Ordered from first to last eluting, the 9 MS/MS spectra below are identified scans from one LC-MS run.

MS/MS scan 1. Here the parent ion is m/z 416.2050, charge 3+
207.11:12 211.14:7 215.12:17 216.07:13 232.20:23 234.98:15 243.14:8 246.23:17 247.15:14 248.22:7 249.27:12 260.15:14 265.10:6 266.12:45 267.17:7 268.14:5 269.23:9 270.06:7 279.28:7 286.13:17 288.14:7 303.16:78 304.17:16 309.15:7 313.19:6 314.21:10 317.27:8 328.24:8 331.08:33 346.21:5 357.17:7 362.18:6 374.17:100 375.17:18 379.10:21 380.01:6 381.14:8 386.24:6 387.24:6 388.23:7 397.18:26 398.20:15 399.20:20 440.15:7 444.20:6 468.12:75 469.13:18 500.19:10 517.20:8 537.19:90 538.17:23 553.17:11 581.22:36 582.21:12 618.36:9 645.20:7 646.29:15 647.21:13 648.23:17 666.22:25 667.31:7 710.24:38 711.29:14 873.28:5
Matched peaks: 232.20: y2; 266.12: b2; 269.23: y5++; 286.13: y3-NH3; 303.16: y3; 357.17: y4-NH3; 374.17: y4; 375.17: y4 13C; 379.10: b3-H2O; 397.18: b3; 440.15: a4; 468.12: b4; 469.13: b4 13C; 537.19: y5; 538.17: y5 13C; 581.22: b5; 582.21: b5 13C; 648.23: y6-H2O; 666.22: y6; 667.31: y6 13C; 710.24: b6; 711.29: b6 13C; 873.28: b7
Match: HQMALEYAAGR (confidence 99%)
Bond coverage: 8 of 10; Protein: Isochorismatase (dhbB, P45743); Observed mass: 1245.593 Da

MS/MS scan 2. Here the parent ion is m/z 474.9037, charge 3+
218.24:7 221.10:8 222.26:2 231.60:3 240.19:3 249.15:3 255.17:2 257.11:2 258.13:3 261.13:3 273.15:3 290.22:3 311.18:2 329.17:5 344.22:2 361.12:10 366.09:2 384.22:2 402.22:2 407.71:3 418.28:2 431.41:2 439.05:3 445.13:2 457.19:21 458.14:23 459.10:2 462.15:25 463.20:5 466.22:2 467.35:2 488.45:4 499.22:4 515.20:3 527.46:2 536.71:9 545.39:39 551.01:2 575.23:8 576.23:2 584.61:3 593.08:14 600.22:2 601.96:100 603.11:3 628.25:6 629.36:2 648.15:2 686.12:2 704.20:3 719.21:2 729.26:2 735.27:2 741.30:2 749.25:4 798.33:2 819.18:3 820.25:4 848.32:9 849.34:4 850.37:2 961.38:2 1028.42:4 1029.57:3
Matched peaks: 221.10: b2; 231.60: y4++; 273.15: y2-NH3; 290.22: y2; 361.12: y3; 462.15: y4; 463.20: y4 13C; 536.71: y9-NH3++ or y9-H2O++; 545.39: y9++; 575.23: y5; 593.08: y10-H2O++ or y10-NH3++; 601.96: y10++; 848.32: b7; 849.34: b7 13C; 961.38: b8
Match: GYLNRDELTADR (confidence 99%)
Bond coverage: 6 of 11; Protein: Plipastatin synthase subunit B (ppsB, P39846); Observed mass: 1421.689 Da

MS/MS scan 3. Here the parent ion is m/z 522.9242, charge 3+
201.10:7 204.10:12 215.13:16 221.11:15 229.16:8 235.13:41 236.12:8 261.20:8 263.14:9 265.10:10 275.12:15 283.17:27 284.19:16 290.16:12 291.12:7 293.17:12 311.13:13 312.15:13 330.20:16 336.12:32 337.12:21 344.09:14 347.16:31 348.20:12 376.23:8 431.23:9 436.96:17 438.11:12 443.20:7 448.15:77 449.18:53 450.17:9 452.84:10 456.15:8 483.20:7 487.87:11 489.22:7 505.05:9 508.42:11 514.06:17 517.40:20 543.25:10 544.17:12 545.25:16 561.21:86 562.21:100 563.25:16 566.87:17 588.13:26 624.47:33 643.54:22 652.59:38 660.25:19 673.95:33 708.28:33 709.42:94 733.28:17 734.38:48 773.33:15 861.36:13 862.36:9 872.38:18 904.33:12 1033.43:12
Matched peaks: 221.11: b2; 452.84: y7++; 545.25: y4; 566.87: y9++ or b10-H2O++; 624.47: y10++; 660.25: y5; 673.95: y11++; 773.33: y6; 904.33: y7; 1033.43: y8
Match: GYVDVEMIDQNRK (confidence 90%)
Bond coverage: 7 of 12; Protein: Glycine betaine/carnitine/choline transport ATP-binding protein OpuCA (opuCA, O34992); Observed mass: 1565.751 Da

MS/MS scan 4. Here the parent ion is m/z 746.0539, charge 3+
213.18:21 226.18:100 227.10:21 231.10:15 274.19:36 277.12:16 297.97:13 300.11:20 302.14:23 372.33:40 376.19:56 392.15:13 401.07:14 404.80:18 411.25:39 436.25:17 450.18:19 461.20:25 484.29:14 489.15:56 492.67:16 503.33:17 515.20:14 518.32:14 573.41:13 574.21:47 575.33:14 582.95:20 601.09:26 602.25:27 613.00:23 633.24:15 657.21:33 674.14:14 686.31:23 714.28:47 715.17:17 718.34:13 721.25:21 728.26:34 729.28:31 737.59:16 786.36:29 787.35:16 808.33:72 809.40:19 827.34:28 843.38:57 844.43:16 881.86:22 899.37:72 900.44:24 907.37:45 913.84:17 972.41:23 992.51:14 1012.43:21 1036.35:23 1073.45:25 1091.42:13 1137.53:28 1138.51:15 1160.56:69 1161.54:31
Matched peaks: 274.19: y2; 404.80: y6++; 411.25: y3 or b4; 450.18: b8++; 574.21: y4; 575.33: y4 13C; 601.09: b11++; 613.00: y10++; 721.25: y5; 786.36: b7; 787.35: b7 13C; 808.33: y6; 809.40: y6 13C; 899.37: b8; 900.44: b8 13C; 907.37: y7; 913.84: y15++ or b16++; 1036.35: y8; 1137.53: y9; 1138.51: y9 13C
Match: GKPKPDYLISTEVSM[Oxidation]YHVR (confidence 99%)
Bond coverage: 10 of 18; Protein: Heme-degrading monooxygenase HmoA (hmoA, O31534); Observed mass: 2235.140 Da

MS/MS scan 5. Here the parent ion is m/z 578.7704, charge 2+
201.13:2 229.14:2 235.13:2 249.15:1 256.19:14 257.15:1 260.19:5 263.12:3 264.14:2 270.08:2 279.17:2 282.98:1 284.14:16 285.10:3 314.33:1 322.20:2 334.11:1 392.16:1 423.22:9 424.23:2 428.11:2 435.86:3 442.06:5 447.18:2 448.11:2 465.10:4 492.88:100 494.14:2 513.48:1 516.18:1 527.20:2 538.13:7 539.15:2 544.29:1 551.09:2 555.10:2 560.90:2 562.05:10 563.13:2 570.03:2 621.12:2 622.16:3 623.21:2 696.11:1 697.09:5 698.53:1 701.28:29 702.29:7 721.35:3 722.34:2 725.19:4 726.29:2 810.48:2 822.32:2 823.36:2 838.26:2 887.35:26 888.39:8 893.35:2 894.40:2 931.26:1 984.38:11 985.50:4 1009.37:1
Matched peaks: 260.19: y2; 270.08: b3; 423.22: y3; 424.23: y3 13C; 492.88: y7++; 538.13: y4; 539.15: y4 13C; 701.28: y5; 702.29: y5 13C; 887.35: y6; 888.39: y6 13C; 984.38: y7; 985.50: y7 13C
Match: GDPWYDYLK (confidence 99%)
Bond coverage: 6 of 8; Protein: Probable siderophore-binding lipoprotein YfiY (yfiY, O31567); Observed mass: 1155.526 Da

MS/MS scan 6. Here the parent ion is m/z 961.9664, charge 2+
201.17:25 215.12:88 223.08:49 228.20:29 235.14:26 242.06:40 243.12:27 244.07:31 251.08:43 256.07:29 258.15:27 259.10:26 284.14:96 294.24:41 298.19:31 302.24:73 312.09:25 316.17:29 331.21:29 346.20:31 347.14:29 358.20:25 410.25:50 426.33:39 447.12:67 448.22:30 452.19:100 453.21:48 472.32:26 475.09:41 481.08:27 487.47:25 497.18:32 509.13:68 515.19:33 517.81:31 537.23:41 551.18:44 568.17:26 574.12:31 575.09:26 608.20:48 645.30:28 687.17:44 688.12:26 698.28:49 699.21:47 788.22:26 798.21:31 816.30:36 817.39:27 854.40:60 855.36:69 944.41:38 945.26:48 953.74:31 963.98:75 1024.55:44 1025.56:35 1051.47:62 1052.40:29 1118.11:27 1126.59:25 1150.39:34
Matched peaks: 215.12: b2; 284.14: b3-H2O; 294.24: y2; 302.24: b3; 447.12: b4-H2O; 452.19: y4; 551.18: y5; 568.17: a5; 698.28: y6; 798.21: b7; 854.40: y8; 1024.55: y10; 1025.56: y10 13C; 1126.59: b11
Match: DVSYMDSTGLGVFVGTFK (confidence 99%)
Bond coverage: 10 of 17; Protein: Anti-sigma-B factor antagonist (rsbV, P17903); Observed mass: 1921.918 Da

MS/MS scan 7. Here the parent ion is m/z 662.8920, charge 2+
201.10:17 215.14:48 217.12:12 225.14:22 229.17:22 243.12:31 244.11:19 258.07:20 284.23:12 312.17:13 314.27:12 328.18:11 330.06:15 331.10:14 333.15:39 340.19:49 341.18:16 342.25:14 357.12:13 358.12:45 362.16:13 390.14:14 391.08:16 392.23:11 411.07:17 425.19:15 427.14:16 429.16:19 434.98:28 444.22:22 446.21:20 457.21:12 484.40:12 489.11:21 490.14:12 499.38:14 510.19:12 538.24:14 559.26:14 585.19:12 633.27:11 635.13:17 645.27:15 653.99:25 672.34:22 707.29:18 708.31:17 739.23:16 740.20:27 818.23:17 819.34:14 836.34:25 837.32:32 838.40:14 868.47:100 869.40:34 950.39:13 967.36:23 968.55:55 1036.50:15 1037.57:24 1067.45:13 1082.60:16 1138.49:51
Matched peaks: 201.10: y2-NH3; 215.14: a2; 225.14: b2-H2O; 243.12: b2; 330.06: a3; 340.19: b3-H2O; 358.12: b3; 429.16: a4; 444.22: y4; 457.21: b4; 484.40: y9++; 559.26: y5; 653.99: prec-H2O++; 672.34: y6; 868.47: y8; 869.40: y8 13C; 1082.60: y10
Match: ELDVPVIDLLAK (confidence 99%)
Bond coverage: 6 of 11; Protein: Rhamnogalacturonan acetylesterase RhgT (rhgT, O31523); Observed mass: 1323.769 Da

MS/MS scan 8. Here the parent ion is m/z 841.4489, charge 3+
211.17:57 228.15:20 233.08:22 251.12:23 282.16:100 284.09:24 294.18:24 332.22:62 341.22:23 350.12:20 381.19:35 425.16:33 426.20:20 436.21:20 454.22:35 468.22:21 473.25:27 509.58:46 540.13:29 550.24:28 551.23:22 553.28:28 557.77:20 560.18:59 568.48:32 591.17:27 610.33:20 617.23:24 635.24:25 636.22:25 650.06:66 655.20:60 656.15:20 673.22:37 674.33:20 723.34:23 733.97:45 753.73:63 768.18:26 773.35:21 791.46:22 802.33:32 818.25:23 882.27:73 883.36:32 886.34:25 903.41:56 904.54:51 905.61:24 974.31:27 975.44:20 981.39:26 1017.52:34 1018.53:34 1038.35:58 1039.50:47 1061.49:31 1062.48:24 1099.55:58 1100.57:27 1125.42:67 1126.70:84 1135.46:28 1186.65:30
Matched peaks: 233.08: b2-H2O; 251.12: b2; 294.18: y2; 350.12: b3; 425.16: y3; 540.13: y4; 557.77: b11++; 617.23: b6-H2O; 635.24: b6; 650.06: b13++; 655.20: y5; 656.15: y5 13C; 733.97: b15-H2O++; 753.73: y14++; 768.18: y6; 773.35: b8-H2O; 791.46: b8; 882.27: y7; 883.36: y7 13C; 981.39: y8; 1017.52: b10; 1038.35: y9; 1039.50: y9 13C; 1125.42: y10
Match: YSVLTAVGLLPIAVSGVNIDDMM[Oxidation]K (confidence 85%); alternatively YSVLTAVGLLPIAVSGVNIDDM[Oxidation]MK (confidence 15%)
Bond coverage: 16 of 23; Protein: Glucose-6-phosphate isomerase (pgi, P80860); Observed mass: 2521.325 Da

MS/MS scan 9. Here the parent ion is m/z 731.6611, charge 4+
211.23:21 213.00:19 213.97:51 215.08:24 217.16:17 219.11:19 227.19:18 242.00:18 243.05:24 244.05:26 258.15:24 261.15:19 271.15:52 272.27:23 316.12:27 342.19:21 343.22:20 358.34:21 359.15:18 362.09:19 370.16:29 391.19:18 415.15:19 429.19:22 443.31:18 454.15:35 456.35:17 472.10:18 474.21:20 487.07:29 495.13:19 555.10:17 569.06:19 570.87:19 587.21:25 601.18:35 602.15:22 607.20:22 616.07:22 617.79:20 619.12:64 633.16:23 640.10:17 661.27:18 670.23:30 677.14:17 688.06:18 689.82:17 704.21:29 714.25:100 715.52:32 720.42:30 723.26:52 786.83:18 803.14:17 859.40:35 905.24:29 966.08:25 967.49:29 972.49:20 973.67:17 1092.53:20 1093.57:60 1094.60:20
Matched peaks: 258.15: y2-NH3; 316.12: b3; 429.19: b4; 670.23: b6; 689.82: y13++; 859.40: y8; 966.08: y17++; 972.49: y9
Match: VSELLQLPIFYLEYSGVLGDIEAVKK (confidence 90%)
Bond coverage: 7 of 25; Protein: Heptaprenylglyceryl phosphate synthase (pcrB, O34790); Observed mass: 2922.615 Da

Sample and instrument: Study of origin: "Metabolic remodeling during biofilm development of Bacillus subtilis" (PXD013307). Sample organism: Bacillus subtilis subsp. subtilis NCIB 3610 = ATCC 6051 = DSM 10. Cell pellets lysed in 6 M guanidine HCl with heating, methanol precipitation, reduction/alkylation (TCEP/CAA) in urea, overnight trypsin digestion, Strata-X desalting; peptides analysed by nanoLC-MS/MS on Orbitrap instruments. Conditions of this sample: strain: NCIB 3610; material: pellicle biofilm cells; time: 28 h. For digestion, trypsin was used. Fragmentation was done with HCD. Fragment tolerance: 0.5 m/z.